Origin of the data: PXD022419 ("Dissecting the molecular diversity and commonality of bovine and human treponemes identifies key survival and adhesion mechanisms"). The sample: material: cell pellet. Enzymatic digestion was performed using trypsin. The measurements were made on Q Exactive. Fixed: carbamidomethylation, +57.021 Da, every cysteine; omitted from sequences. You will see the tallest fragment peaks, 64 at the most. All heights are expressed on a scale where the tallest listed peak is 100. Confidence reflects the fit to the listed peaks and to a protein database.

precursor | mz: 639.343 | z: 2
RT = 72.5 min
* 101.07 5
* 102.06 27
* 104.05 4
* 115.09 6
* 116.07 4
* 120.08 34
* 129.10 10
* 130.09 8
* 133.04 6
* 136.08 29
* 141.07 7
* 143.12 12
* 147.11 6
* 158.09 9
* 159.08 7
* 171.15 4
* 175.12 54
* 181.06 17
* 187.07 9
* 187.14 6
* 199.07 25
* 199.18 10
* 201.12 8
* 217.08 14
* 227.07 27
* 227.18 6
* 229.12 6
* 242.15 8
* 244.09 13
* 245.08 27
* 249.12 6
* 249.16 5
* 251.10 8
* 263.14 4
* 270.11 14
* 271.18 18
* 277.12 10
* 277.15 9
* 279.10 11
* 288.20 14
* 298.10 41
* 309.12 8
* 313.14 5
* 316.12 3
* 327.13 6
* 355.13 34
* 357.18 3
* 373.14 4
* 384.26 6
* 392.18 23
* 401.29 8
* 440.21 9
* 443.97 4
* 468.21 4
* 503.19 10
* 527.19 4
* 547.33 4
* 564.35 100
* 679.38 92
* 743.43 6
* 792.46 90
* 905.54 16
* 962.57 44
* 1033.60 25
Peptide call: EDAGLIDYLLR
Confidence in the match: 0.99
Alternatives: none close
Elemental formula: C57H92N14O19
Backbone bonds with an ion: 9 of 10
Protein match: Flavin-dependent thymidylate synthase (thyX, A0AA87NT72)
Position in protein: 54-64
Measured neutral mass: 1276.671 Da
Residues whose order the peaks leave open: E1-D2
Ions assigned:
  564.35 y4
  679.38 y5
  792.46 y6
  175.12 y1
  962.57 y8
  298.10 b3-H2O
  355.13 b4-H2O
  136.08 Imm-Y
  245.08 b2
  227.07 b2-H2O
  102.06 a1
  1033.60 y9
  392.18 int IDY
  271.18 y2-NH3
  905.54 y7
  288.20 y2
  217.08 a2
  244.09 int DAG
  279.10 int DY
  199.18 int LI-CO
  277.15 int YL
  158.09 y1-NH3
  187.07 int DA
  242.15 int AGL
  401.29 y3
  251.10 int DY-CO
  201.12 int ID-CO
  159.08 int DA-CO
  384.26 y3-NH3
  227.18 int LI
  229.12 int ID
  249.16 int YL-CO
  468.21 b5-H2O
  547.33 y4-NH3
  373.14 b4
  316.12 b3
  357.18 int DAGL